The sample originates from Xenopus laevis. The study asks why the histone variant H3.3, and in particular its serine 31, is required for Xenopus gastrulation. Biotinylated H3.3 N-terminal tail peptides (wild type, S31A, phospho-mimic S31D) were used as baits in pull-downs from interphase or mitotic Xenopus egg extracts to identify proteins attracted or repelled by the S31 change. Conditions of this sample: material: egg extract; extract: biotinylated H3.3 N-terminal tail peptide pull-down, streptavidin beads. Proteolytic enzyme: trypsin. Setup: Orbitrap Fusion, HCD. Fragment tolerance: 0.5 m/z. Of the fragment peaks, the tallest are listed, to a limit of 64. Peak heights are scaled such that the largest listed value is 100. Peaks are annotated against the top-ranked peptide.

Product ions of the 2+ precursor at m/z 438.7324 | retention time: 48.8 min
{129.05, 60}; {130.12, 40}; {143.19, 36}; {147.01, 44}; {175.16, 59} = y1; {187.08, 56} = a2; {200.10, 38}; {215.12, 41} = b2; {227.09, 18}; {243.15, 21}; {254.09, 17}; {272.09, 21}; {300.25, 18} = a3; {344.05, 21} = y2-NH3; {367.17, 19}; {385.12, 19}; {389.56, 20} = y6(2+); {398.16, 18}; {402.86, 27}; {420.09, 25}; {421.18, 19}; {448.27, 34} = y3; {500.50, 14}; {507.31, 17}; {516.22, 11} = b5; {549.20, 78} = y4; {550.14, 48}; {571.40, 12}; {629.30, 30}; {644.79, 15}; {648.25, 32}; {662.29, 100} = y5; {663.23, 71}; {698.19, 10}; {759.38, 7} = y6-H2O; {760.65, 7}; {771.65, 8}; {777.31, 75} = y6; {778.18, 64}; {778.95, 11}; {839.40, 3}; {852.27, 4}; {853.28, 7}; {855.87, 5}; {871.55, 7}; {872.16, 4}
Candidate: VDLTSWR - 99%
Calculated monoisotopic mass: 875.4501 Da | Precursor error: +0.1 ppm | Bond coverage: 6 of 6 | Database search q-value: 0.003 | Neutral mass: 875.450 Da